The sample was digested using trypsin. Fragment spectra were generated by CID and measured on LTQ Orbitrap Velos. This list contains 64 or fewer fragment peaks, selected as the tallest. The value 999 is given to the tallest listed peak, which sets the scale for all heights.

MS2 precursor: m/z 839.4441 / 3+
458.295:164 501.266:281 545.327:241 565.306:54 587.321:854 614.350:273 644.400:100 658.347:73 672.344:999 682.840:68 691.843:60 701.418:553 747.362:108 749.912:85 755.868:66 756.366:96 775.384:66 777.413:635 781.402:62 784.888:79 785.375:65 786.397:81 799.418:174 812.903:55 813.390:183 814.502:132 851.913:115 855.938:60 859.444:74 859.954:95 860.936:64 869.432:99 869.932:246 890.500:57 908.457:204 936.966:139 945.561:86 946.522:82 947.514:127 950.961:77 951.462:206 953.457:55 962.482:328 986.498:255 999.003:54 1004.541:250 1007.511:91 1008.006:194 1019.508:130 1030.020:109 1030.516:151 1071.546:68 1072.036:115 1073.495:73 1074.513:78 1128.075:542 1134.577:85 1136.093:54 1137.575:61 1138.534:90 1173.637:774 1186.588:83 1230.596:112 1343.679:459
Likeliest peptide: VGILDSDVYGPNIPMMLGVSTLPK (prob. 0.90)
PTMs: none
Formula: C113H186N26O34S2
Precursor mass error: +1.5 ppm
Intensity explained: 36%
Bonds covered: 10 of 23
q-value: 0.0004
Precursor neutral mass: 2515.310 Da
Residues whose order the peaks leave open: V1-V8, P11-N12, P14-M16, T21-K24
What each peak is:
458.295 164 y4
501.266 281 ?
545.327 241 y5
565.306 54 ?
587.321 854 y11²⁺
614.350 273 ?
644.400 100 y6
658.347 73 ?
672.344 999 ?
682.840 68 ?
691.843 60 ?
701.418 553 y7
747.362 108 ?
749.912 85 ?
755.868 66 ?
756.366 96 ?
775.384 66 ?
777.413 635 ?
781.402 62 b8-H2O
784.888 79 ?
785.375 65 ?
786.397 81 ?
799.418 174 b8
812.903 55 ?
813.390 183 ?
814.502 132 y8
851.913 115 ?
855.938 60 ?
859.444 74 y16²⁺
859.954 95 ?
860.936 64 ?
869.432 99 ?
869.932 246 ?
890.500 57 ?
908.457 204 ?
936.966 139 ?
945.561 86 ?
946.522 82 ?
947.514 127 ?
950.961 77 ?
951.462 206 ?
953.457 55 ?
962.482 328 b9
986.498 255 ?
999.003 54 ?
1004.541 250 ?
1007.511 91 ?
1008.006 194 ?
1019.508 130 b10
1030.020 109 ?
1030.516 151 ?
1071.546 68 ?
1072.036 115 ?
1073.495 73 ?
1074.513 78 ?
1128.075 542 ?
1134.577 85 ?
1136.093 54 ?
1137.575 61 ?
1138.534 90 ?
1173.637 774 y11
1186.588 83 ?
1230.596 112 b12
1343.679 459 b13